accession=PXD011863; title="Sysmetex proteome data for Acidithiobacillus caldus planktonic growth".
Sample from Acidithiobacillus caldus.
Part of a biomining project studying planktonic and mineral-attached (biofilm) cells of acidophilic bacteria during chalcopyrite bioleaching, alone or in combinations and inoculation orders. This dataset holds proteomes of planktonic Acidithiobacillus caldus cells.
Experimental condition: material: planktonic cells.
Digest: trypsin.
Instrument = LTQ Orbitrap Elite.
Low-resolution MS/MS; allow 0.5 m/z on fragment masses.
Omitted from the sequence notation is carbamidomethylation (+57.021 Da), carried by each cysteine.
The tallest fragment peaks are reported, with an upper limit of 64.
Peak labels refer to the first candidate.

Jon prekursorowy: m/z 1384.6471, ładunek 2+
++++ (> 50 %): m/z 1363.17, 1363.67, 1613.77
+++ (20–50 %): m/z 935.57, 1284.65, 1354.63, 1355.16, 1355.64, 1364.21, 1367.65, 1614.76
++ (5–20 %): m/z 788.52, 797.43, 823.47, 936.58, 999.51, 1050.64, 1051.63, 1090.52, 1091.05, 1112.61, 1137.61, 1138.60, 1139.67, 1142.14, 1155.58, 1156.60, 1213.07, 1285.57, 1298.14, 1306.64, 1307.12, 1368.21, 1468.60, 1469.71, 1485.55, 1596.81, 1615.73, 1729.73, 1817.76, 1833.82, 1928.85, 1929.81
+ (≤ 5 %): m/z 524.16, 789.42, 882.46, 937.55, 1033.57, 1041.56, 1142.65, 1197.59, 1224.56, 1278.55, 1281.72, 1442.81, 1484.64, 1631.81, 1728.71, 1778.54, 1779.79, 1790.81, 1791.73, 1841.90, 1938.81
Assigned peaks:
788.52  y8
823.47  b7-NH3
935.57  y9
936.58  y9 isotope
1050.64  y10
1051.63  y10 isotope
1090.52  y21^2+
1137.61  y11
1138.60  b10-NH3
1139.67  b10-NH3 isotope
1155.58  b10
1156.60  b10 isotope
1281.72  b12-H2O
1284.65  y12
1285.57  y12 isotope
1306.64  y25^2+
1355.64  y13
1469.71  y14
1484.64  b14
1596.81  y16-NH3
1613.77  y16
1614.76  y16 isotope
1631.81  b15
1728.71  y17
1833.82  b17
1841.90  y18
1928.85  y19
1929.81  y19 isotope
Putative peptide: (+43.01)-IGIFDNHSLDGSNAFSDFGTNALNAK
Certainty: moderate
Alternatives: none
Observed mass: 2767.280 Da